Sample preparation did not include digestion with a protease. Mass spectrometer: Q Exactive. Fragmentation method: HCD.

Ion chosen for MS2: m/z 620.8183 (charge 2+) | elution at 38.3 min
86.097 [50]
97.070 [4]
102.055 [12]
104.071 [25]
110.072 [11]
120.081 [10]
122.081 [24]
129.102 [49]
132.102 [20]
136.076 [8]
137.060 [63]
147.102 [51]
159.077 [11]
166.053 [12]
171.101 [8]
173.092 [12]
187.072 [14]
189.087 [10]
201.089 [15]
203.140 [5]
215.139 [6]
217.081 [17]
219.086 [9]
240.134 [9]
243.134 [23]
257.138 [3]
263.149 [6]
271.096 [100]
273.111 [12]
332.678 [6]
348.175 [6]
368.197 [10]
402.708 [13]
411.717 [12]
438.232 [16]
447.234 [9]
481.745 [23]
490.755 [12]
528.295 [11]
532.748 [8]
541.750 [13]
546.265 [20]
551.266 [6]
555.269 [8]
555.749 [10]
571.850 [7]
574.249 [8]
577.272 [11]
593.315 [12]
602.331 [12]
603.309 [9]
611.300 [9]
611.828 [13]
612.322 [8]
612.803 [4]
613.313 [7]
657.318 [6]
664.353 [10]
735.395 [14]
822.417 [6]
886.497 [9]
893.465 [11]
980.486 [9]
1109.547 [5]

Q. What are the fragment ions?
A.
  86.097 imm L/I
  102.055 imm E
  110.072 imm H
  132.102 y1
  243.134 y2-H2O
  332.678 b5++
  348.175 y3
  368.197 b6++
  402.708 b7-H2O++
  411.717 b7++
  438.232 b8-H2O++
  447.234 b8++
  481.745 b9-H2O++
  490.755 b9++
  546.265 b10-H2O++
  551.266 b4
  555.269 b10++
  577.272 y6
  664.353 b5
  735.395 b6
  822.417 b7
  893.465 b8
  980.486 b9
  1109.547 b10

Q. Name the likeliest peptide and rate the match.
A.
* REHQLASASEL	0.99

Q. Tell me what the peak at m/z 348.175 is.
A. The identity of the m/z 348.175 peak is y3: the last 3 residues (SEL), charge 1+.

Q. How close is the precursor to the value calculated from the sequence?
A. Theoretical m/z 620.8177; mass error +1.0 ppm.

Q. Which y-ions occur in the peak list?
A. y1, y3 and y6.

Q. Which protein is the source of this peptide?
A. Protein ZNRD2 (ZNRD2, O60232), residues 97 to 107.